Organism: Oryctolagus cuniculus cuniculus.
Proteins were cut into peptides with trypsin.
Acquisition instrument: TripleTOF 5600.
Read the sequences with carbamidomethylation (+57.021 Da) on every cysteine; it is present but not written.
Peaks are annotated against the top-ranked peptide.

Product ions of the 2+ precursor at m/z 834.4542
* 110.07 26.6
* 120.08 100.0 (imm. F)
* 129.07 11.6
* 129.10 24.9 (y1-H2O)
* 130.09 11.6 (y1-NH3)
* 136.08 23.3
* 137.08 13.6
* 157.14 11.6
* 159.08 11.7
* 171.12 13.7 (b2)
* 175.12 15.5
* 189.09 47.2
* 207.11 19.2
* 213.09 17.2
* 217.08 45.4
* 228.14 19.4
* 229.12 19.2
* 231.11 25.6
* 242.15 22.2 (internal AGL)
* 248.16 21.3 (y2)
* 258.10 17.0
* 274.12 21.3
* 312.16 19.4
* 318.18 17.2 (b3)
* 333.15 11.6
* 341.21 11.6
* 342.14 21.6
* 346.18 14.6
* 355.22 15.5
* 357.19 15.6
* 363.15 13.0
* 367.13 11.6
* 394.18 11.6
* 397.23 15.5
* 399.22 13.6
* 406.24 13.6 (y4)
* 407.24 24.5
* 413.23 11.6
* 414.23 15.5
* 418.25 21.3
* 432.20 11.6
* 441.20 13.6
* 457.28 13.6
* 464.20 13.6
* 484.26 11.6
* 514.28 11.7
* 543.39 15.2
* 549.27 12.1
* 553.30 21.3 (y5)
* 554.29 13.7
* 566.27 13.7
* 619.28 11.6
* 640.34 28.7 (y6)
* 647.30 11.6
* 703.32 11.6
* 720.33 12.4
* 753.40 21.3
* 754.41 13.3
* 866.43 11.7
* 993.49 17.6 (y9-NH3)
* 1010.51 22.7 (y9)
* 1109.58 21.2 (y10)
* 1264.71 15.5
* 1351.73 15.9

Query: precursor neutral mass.
1666.894 Da, calculated as (m/z − 1.00728) × 2.

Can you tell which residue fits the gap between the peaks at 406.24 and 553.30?
Taking the difference yields 147.06, in agreement with phenylalanine (F), residue mass 147.07.

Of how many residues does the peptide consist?
Residues: 16.

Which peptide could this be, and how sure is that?
LGFAGLVQEISFGTTK
Chance of being right: 0.99
Competing matches: none

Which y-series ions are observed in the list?
y2, y4, y5, y6, y9 and y10.

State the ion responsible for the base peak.
The ion imm. F accounts for m/z 120.08: the immonium ion of phenylalanine.